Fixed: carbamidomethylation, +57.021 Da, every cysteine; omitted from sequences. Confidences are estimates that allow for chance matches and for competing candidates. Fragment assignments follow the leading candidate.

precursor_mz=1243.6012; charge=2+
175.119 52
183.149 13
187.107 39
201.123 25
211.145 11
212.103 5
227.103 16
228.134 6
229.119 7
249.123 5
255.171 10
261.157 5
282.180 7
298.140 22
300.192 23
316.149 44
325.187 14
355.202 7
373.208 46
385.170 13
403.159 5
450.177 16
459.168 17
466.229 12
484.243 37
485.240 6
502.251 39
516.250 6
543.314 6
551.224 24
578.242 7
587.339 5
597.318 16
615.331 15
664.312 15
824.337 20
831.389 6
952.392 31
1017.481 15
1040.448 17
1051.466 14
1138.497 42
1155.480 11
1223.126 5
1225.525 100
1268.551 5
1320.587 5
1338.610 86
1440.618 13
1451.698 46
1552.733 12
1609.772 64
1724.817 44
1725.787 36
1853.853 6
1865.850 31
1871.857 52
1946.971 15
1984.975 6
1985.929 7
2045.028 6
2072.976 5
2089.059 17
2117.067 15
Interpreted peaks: 175.12 = y1+ | 187.11 = b2+ | 201.12 = IS internal | 228.13 = VQ internal | 229.12 = DI internal | 261.16 = IF internal | 282.18 = b3-H2O+ | 298.14 = ISD-H2O internal | 300.19 = b3+ | 316.15 = ISD internal | 450.18 = y3+ | 484.24 = b5-H2O+ | 502.25 = b5+ | 551.22 = y4+ | 587.34 = a6+ | 597.32 = b6-H2O+ | 615.33 = b6+ | 664.31 = y5+ | 824.34 = y6+ | 952.39 = y7+ | 1017.48 = b10-H2O+ | 1051.47 = y8+ | 1138.50 = y9+ | 1225.53 = y10+ | 1320.59 = y11-H2O+ | 1338.61 = y11+ | 1451.70 = y12+ | 1552.73 = y13+ | 1609.77 = y14+ | 1724.82 = y15+ | 1853.85 = y16-H2O+ | 1871.86 = y16+ | 1984.98 = y17+
Sequences that fit:
1. SVISDIFDGTIISSVQCLTCDR, very high, 99%
Elemental formula: C104H172N28O38S2; Monoisotopic mass: 2485.1829 Da; Mass error: +2.0 ppm; Share of listed intensity explained: 71%; Bond coverage: 18 of 21; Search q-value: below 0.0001; Protein's organism: Homo sapiens

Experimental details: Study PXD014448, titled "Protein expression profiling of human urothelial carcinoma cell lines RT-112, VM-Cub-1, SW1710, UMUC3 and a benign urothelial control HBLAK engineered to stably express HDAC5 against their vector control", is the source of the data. Derived from Homo sapiens. Recorded for this sample: strain: UM-UC-3; material: cultured cells; genotype: HDAC5 overexpression (lentiviral); health: urothelial carcinoma; medium: DMEM GlutaMAX with 10% fetal calf serum. Cleaved with trypsin. Acquisition: HCD on Q Exactive.